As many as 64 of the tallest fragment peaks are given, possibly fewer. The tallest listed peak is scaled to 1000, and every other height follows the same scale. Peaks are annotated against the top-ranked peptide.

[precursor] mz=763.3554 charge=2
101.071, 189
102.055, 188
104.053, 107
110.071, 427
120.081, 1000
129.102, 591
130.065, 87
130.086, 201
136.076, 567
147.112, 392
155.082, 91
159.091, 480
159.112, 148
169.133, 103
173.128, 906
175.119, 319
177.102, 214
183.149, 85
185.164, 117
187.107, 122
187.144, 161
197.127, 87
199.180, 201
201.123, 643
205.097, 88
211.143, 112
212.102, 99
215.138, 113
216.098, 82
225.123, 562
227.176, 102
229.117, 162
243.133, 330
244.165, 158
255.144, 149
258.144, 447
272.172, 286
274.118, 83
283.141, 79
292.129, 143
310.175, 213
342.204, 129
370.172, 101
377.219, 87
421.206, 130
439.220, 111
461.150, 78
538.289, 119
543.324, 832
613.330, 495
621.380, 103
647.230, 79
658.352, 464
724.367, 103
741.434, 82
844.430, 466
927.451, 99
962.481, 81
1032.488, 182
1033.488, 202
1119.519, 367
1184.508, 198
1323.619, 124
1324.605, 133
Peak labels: 147.112 y1 +K | 310.175 y2 +Y | 439.220 y3 +E | 538.289 y4 +V | 724.367 y5 +W | 1184.508 y9 | 243.133 b2 +(ac)-SL | 342.204 b3 +V | 129.102 y1-H2O | 130.086 y1-NH3 | 421.206 y3-H2O | 225.123 b2-H2O | 102.055 a1 | 215.138 a2 | 461.150 internal-SDEE | 136.076 imm(Y) | 159.091 imm(W)
Proposed peptides:
- (ac)-SLVSDEEWVEYK, probability 0.99
Mods: acetylation on the N-terminus
Calculated monoisotopic mass: 1524.6984 Da
Precursor error: -1.4 ppm
Explained intensity: 29%
Backbone bonds with an ion: 7 of 11
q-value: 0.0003
Source protein: Crammer (cer, A1ZBK7)
Species: Drosophila melanogaster
Precursor neutral mass: 1524.696 Da
Residues whose order the peaks leave open: S1-L2, S4-E7

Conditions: Sample from Drosophila melanogaster. Protein cleavage by trypsin. The instrument in this experiment was Q Exactive; ions were fragmented by HCD.